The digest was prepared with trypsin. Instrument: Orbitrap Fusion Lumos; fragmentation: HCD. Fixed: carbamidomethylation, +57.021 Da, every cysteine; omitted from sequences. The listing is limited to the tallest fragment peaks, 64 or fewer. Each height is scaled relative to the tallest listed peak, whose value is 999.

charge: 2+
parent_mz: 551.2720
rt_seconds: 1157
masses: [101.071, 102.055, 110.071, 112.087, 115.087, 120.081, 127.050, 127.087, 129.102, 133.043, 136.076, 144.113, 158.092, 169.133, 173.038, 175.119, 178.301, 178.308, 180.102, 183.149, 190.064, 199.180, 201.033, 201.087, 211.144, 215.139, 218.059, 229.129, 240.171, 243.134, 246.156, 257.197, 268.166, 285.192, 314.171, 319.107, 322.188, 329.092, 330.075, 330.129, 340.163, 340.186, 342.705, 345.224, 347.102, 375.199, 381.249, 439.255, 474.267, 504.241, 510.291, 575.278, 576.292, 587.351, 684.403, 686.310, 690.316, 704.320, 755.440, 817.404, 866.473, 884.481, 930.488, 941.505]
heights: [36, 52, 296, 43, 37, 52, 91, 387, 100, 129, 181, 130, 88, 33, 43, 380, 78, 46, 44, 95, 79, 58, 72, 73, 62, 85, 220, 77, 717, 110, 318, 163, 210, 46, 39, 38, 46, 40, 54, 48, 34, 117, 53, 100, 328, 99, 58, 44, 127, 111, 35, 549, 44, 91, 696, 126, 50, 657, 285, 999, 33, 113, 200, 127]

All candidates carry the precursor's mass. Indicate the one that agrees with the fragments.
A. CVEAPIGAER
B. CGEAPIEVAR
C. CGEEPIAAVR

B - CGEAPIEVAR.

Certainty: 99%
Assignments: y6 at 684.403 | y1 at 175.119 | b3 at 347.102 | y2 at 246.156 | y7 at 755.440 | b2 at 218.059 | a1 at 133.043 | y9 at 941.505 | y4 at 474.267 | internal PIE at 340.186 | y8 at 884.481 | y3 at 345.224 | y5 at 587.351 | y1-NH3 at 158.092 | a2 at 190.064 | y2-NH3 at 229.129 | y6^2+ at 342.705 | imm(E) at 102.055 | internal PIEV at 439.255 | imm(R-NH3) at 112.087 | b3-H2O at 329.092 | a3 at 319.107 | internal PIEVA at 510.291 | y8-H2O at 866.473